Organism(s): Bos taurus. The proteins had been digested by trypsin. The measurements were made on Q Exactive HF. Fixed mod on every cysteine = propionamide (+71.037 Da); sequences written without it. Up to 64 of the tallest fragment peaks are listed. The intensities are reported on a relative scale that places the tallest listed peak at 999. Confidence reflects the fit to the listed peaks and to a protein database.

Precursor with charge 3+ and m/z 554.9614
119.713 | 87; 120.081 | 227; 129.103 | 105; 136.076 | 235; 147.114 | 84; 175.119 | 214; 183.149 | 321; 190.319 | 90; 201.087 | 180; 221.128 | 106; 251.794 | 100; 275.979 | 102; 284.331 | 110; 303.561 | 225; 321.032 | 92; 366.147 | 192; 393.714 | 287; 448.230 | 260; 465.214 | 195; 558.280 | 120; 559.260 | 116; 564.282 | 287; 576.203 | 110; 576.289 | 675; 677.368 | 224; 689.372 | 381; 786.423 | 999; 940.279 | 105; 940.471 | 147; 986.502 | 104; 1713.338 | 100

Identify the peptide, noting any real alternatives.
FAM[Oxidation]VVIAEPLQSWR
Confidence: very strong
Could also be: -

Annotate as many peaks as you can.
120.081 immonium F | 175.119 y1 | 201.087 internal AE | 366.147 b3 | 393.714 y6²⁺ | 448.230 y3 | 465.214 b4 | 558.280 y4-H2O | 559.260 y4-NH3 | 564.282 b5 | 576.289 y4 | 677.368 b6 | 689.372 y5 | 786.423 y6 | 986.502 y8

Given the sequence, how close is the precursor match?
That is an error of +1.5 ppm, since the calculated m/z is 554.9606.

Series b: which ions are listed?
b3, b4, b5 and b6.